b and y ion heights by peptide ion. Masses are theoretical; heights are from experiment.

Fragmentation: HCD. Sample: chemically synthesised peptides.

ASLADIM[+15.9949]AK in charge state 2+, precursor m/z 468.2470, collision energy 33
(664.333,100) [y6]
(593.296,49) [y5]
(478.269,28) [y4]
(147.113,22) [y1]
(365.185,22) [y3]
(777.417,21) [y7]
(159.076,19) [b2]
(218.150,10) [y2]
(272.160,7) [b3]
(864.450,5) [y8]
(389.212,2) [y7²⁺]
(343.198,1) [b4]

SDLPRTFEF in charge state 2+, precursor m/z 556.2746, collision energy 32
(796.399,100) [y6]
(166.086,31) [y1]
(203.066,20) [b2]
(946.463,19) [b8]
(909.483,14) [y7]
(817.420,11) [b7]
(670.352,4) [b6]
(699.346,4) [y5]
(316.150,3) [b3]
(1024.510,3) [y8]
(569.304,2) [b5]

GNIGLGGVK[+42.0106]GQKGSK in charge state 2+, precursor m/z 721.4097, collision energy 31
(987.558,100) [y10]
(1157.664,52) [y12]
(579.336,44) [y12²⁺]
(172.072,33) [b2]
(604.341,30) [y6]
(635.878,30) [y13²⁺]
(774.447,30) [y7]
(342.177,27) [b4]
(930.537,26) [y9]
(494.283,20) [y10²⁺]
(1100.642,19) [y11]
(291.166,17) [y3]
(550.825,17) [y11²⁺]
(419.261,12) [y4]
(285.156,11) [b3]
(455.261,9) [b5]
(873.515,7) [y8]
(569.304,5) [b7]
(147.113,4) [y1]
(234.145,4) [y2]
(465.772,4) [y9²⁺]
(512.283,4) [b6]
(547.320,4) [y5]
(692.899,4) [y14²⁺]
(1270.748,4) [y13]
(668.373,2) [b8]
(838.478,2) [b9]
(1023.558,2) [b11]
(1208.675,2) [b13]
(437.261,1) [y8²⁺]
(895.500,1) [b10]
(1151.653,1) [b12]
(1295.707,1) [b14]

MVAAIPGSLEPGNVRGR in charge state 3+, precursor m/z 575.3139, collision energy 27
(619.834,100) [y12²⁺]
(747.413,46) [y15²⁺]
(373.190,14) [b4]
(676.376,10) [y13²⁺]
(711.894,9) [y14²⁺]
(231.116,7) [b2]
(302.153,7) [b3]
(486.274,4) [b5]
(796.947,4) [y16²⁺]
(571.307,3) [y11²⁺]
(378.217,2) [y7²⁺]
(755.427,2) [y7]

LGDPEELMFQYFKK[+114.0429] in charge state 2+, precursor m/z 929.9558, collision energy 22
(787.390,100) [y11²⁺]
(974.509,32) [y6]
(1105.550,26) [y7]
(885.402,21) [b8]
(261.156,18) [y1]
(754.362,18) [b7]
(844.903,17) [y12²⁺]
(389.251,16) [y2]
(699.382,15) [y4]
(873.414,15) [y13²⁺]
(1218.634,14) [y8]
(641.278,13) [b6]
(827.441,13) [y5]
(536.319,12) [y3]
(1160.529,12) [b10]
(1032.471,11) [b9]
(512.235,7) [b5]
(1323.593,7) [b11]
(1470.661,6) [b12]
(1347.677,5) [y9]
(1598.756,5) [b13]
(286.140,3) [b3]
(383.193,2) [b4]
(1573.772,2) [y11]

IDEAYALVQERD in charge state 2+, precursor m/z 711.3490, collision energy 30
(830.437,100) [y7]
(993.500,89) [y8]
(759.400,70) [y6]
(646.315,58) [y5]
(229.118,53) [b2]
(547.247,46) [y4]
(1064.537,40) [y9]
(358.161,36) [b3]
(1308.607,26) [y11]
(429.198,19) [b4]
(1193.580,18) [y10]
(663.298,14) [b6]
(134.045,12) [y1]
(419.188,11) [y3]
(290.146,9) [y2]
(592.261,8) [b5]
(776.383,7) [b7]

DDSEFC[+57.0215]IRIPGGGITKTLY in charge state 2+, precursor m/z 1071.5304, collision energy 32
(924.451,100) [b17²⁺]
(1136.504,47) [b9]
(980.993,32) [b18²⁺]
(1023.420,26) [b8]
(524.308,22) [y4]
(1006.557,20) [y10]
(625.356,15) [y5]
(447.136,14) [b4]
(956.503,13) [y17²⁺]
(318.093,9) [b3]
(1404.621,9) [b13]
(231.061,8) [b2]
(809.880,8) [b15²⁺]
(848.466,8) [y15²⁺]
(1275.742,8) [y12]
(1517.705,8) [b14]
(594.204,7) [b5]
(295.165,6) [y2]
(702.814,6) [b13²⁺]
(754.235,6) [b6]
(1014.017,5) [y18²⁺]
(1290.578,5) [b11]
(873.928,4) [b16²⁺]
(1347.600,4) [b12]
(1618.753,4) [b15]
(182.081,3) [y1]
(759.356,3) [b14²⁺]
(774.932,3) [y14²⁺]
(1388.826,3) [y13]

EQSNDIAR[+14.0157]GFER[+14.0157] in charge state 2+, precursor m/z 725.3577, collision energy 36
(438.756,100) [y7²⁺]
(189.135,59) [y1]
(522.267,39) [y4]
(660.836,17) [y11²⁺]
(1261.581,17) [b11]
(258.108,11) [b2]
(596.807,7) [y10²⁺]
(382.214,6) [y6²⁺]
(496.270,6) [y8²⁺]
(574.210,5) [b5]
(318.177,3) [y2]
(553.291,2) [y9²⁺]
(1132.538,2) [b10]
(1320.666,1) [y11]

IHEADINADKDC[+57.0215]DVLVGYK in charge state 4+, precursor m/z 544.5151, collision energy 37
(566.257,100) [b5]
(367.198,94) [y3]
(251.150,85) [b2]
(466.266,78) [y4]
(579.350,56) [y5]
(147.113,49) [y1]
(380.193,42) [b3]
(310.176,28) [y2]
(679.341,23) [b6]
(749.317,18) [b13²⁺]
(691.835,15) [y12²⁺]
(451.230,13) [b4]
(1068.503,12) [y9]
(226.119,11) [b4²⁺]
(678.419,10) [y6]
(598.803,9) [y10²⁺]
(656.316,9) [y11²⁺]
(793.384,9) [b7]
(611.789,7) [b11²⁺]
(953.476,7) [y8]
(748.856,6) [y13²⁺]
(864.421,5) [b8]
(979.448,5) [b9]
(233.637,4) [y4²⁺]
(290.179,3) [y5²⁺]
(283.632,2) [b5²⁺]
(933.439,2) [b17²⁺]

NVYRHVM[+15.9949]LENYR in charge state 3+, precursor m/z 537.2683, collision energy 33
(698.843,100) [y10²⁺]
(694.352,38) [y5]
(670.342,37) [b5]
(581.268,23) [y4]
(452.225,19) [y3]
(458.727,14) [b7²⁺]
(841.387,14) [y6]
(214.119,13) [b2]
(335.675,13) [b5²⁺]
(385.209,11) [b6²⁺]
(533.283,11) [b4]
(748.377,10) [y11²⁺]
(175.119,9) [y1]
(617.311,9) [y9²⁺]
(539.261,7) [y8²⁺]
(338.182,4) [y2]
(636.811,4) [b10²⁺]
(769.410,4) [b6]
(470.731,3) [y7²⁺]
(515.269,3) [b8²⁺]
(579.790,3) [b9²⁺]
(940.456,3) [y7]
(421.197,2) [y6²⁺]
(377.182,1) [b3]
(718.343,1) [b11²⁺]
(1077.515,1) [y8]